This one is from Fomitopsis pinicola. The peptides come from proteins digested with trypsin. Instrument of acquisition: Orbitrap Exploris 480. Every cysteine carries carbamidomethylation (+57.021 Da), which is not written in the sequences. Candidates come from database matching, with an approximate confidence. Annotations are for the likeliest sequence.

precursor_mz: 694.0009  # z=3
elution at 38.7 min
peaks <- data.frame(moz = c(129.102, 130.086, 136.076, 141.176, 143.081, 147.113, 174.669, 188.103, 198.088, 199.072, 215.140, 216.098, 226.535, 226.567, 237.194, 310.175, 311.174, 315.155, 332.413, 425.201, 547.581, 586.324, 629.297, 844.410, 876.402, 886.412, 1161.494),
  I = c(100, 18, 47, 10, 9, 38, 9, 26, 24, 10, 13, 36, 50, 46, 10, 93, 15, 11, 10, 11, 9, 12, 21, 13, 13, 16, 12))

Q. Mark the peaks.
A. [(147.11, "y1 +K"), (310.18, "y2 +Y"), (425.20, "y3 +D"), (629.30, "y5 +GF"), (315.16, "y5(2+)"), (844.41, "y7 +SK"), (1161.49, "y10 +DDS"), (876.40, "y15(2+)"), (216.10, "b2 +NT"), (586.32, "b5 +IKE"), (129.10, "y1-H2O"), (130.09, "y1-NH3"), (198.09, "b2-H2O"), (199.07, "b2-NH3"), (311.17, "b3-H2O"), (188.10, "a2"), (215.14, "TI internal"), (136.08, "imm. Y")]

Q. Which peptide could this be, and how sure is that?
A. NTIKEIGYDDSSKGFDYK (almost certain)

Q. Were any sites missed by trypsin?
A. 2 skipped, after K4 and K13.